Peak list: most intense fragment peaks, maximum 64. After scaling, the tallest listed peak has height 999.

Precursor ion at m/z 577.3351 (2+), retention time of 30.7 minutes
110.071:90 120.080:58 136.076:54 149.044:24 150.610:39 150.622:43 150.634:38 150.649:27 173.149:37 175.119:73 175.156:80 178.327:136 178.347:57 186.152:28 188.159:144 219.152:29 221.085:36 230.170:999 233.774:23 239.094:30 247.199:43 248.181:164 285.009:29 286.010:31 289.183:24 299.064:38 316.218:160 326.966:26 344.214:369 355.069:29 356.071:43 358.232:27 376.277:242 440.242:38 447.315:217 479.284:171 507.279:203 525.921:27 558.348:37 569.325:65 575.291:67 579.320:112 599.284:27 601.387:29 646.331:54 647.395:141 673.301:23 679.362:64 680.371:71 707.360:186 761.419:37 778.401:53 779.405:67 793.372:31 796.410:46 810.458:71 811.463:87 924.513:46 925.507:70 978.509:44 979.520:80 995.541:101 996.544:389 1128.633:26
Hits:
1. (+229.16)-GGYAEAK(+229.16): possible
2. (+229.16)-GGYAAEK(+229.16): unlikely
Two adjacent residues could be the other way round.
Labelled peaks under the best match:
110.071 90 none
120.080 58 none
136.076 54 immonium Y
149.044 24 none
150.610 39 none
150.622 43 none
150.634 38 none
150.649 27 none
173.149 37 none
175.119 73 none
175.156 80 none
178.327 136 none
178.347 57 none
186.152 28 none
188.159 144 none
219.152 29 none
221.085 36 none
230.170 999 tag ion
233.774 23 none
239.094 30 none
247.199 43 none
248.181 164 none
285.009 29 none
286.010 31 none
289.183 24 none
299.064 38 none
316.218 160 a2
326.966 26 none
344.214 369 b2
355.069 29 none
356.071 43 none
358.232 27 none
376.277 242 y1
440.242 38 none
447.315 217 y2
479.284 171 a3
507.279 203 b3
525.921 27 none
558.348 37 y3-18
569.325 65 none
575.291 67 none
579.320 112 none
599.284 27 none
601.387 29 none
646.331 54 none
647.395 141 y4
673.301 23 none
679.362 64 a5
680.371 71 none
707.360 186 b5
761.419 37 none
778.401 53 b6
779.405 67 none
793.372 31 none
796.410 46 none
810.458 71 y5
811.463 87 none
924.513 46 none
925.507 70 none
978.509 44 none
979.520 80 none
995.541 101 none
996.544 389 none
1128.633 26 none

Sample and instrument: Biological source: Homo sapiens. Experimental condition: material: lower extremity artery. For digestion, trypsin was used. Acquisition: HCD on TripleTOF 5600.